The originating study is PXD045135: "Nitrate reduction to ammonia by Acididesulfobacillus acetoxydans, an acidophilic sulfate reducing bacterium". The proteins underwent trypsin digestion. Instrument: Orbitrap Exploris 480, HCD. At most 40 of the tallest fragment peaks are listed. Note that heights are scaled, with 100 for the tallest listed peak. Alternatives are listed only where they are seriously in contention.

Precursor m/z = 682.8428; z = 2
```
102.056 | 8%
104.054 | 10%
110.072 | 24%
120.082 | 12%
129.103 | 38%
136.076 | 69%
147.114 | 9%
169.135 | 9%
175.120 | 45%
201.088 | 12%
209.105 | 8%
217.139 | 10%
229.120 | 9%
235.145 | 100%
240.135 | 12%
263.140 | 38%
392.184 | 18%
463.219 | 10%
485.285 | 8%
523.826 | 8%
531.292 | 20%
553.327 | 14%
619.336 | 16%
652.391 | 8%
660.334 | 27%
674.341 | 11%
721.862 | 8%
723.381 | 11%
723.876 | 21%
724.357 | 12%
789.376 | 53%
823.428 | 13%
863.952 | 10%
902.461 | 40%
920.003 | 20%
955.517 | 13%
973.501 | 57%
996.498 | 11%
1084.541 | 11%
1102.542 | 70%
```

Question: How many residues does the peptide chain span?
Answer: Its length is 11 residues.

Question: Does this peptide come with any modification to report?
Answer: No modification to report.

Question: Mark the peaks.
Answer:
m/z 102.056: imm E
m/z 136.076: imm Y
m/z 175.120: y1
m/z 201.088: internal EA
m/z 229.120: internal VE
m/z 235.145: a2
m/z 263.140: b2
m/z 392.184: b3
m/z 463.219: b4
m/z 531.292: y4
m/z 660.334: y5
m/z 789.376: y6
m/z 902.461: y7
m/z 973.501: y8
m/z 1084.541: y9-H2O
m/z 1102.542: y9

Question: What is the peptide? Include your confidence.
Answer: YVEALEEENIR [99%]